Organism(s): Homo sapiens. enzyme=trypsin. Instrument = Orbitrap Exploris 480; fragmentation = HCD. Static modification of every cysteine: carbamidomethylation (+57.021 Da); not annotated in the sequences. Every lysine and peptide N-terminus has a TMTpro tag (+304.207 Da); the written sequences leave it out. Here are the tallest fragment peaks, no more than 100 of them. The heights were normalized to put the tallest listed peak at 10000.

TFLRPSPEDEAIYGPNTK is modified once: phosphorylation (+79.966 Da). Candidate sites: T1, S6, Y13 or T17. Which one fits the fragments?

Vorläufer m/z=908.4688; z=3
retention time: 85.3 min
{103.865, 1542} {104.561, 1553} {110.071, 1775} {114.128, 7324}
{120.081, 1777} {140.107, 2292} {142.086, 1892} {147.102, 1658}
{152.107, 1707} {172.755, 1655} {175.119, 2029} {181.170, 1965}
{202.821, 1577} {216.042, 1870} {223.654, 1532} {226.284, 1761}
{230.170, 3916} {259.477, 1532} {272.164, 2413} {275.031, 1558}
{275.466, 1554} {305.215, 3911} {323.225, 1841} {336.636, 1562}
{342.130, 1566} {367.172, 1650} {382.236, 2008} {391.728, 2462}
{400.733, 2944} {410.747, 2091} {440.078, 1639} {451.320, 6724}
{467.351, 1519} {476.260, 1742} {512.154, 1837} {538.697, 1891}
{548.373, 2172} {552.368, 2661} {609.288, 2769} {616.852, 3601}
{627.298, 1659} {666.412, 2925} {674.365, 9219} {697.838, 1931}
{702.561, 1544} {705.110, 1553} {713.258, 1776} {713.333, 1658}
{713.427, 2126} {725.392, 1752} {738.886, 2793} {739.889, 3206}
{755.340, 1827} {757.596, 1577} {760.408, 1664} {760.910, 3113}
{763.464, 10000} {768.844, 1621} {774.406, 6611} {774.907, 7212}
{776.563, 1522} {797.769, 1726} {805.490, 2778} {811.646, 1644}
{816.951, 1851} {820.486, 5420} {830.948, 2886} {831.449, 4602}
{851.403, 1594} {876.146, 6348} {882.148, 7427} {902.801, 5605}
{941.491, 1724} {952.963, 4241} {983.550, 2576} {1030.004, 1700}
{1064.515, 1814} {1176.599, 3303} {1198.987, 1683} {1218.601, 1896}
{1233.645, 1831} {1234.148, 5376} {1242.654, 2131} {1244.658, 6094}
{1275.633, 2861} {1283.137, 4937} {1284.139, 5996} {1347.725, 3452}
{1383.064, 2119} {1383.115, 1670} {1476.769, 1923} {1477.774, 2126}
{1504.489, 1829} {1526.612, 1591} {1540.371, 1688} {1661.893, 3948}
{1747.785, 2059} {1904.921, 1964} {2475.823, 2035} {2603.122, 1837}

Putting the modification on Y13 matches y(2)+ at 552.368, y(4)+ at 763.464 and y(5)+ at 820.486; putting it on T17 does not. Agreement with b(8)++ at 616.852, b(9)++ at 674.365 and b(11)++ at 774.406 is found for Y13 but not for S6. Y13 fits b(8)++ at 616.852, b(9)++ at 674.365 and b(11)++ at 774.406; the alternative, T1, fails to. The modification is located at Y13, i.e. TFLRPSPEDEAIY(+79.97)GPNTK.

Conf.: 0.99
Peak labels: imm(F) (120.081), imm(Y(ph)) (216.042), intact tag (305.215), internal-PED (342.130), y(4)++ (382.236), y(5)++ (410.747), y(1)+ (451.320), internal-Y(+79.97)GPN (512.154), y(2)+ (552.368), b(8)++ (616.852), b(3)+ (666.412), b(9)++ (674.365), b(10)++ (738.886), y(4)+ (763.464), b(11)++ (774.406), b(11)++ isotope (774.907), b(4)-NH3+ (805.490), y(5)+ (820.486), b(12)++ (830.948), b(12)++ isotope (831.449), prec-NH3+++ (902.801), y(7)+ (1176.599), b(9)+ (1347.725), b(10)+ (1476.769), b(10)+ isotope (1477.774)